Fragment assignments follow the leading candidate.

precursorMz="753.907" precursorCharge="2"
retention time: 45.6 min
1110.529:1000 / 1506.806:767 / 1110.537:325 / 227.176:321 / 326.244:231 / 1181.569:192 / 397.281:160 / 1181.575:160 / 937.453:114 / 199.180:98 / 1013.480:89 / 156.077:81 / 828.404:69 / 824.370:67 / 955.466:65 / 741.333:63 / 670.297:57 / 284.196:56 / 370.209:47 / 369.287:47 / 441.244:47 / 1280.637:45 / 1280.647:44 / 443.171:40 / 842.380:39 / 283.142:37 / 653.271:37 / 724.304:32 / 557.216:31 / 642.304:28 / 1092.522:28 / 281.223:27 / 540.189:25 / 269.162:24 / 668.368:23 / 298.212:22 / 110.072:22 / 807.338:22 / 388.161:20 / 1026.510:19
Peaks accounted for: imm(H) (110.072); y1 (156.077); a2 (199.180); b2 (227.176); y2 (269.162); int. PGQ (283.142); int. LVA (284.196); b3 (326.244); a4 (369.287); y3 (370.209); b4 (397.281); y4 (441.244); int. PGQC[Carbamidomethyl] (443.171); int. PGQC[Carbamidomethyl]N (557.216); y6 (668.368); int. PGQC[Carbamidomethyl]NL (670.297); y7 (828.404); y9 (1013.480); y10-H2O (1092.522); y10 (1110.537); y11 (1181.575); y12 (1280.637); precursor (1506.806)
Interpretation: LLVAPGQC[Carbamidomethyl]NLATIH [99%]
PTMs: carbamidomethylation on C8
Matched intensity: 61%
Backbone bonds with an ion: 10 of 13
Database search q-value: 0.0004
Measured neutral mass: 1505.799 Da

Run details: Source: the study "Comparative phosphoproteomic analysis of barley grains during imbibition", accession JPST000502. Conditions of this sample: organism: Hordeum vulgare; strain: Golden Promise; material: embryo; extract: phosphopeptide enrichment (HAMMOC, titania). Peptides were produced with trypsin as the protease. Note that the instrument was TripleTOF 5600.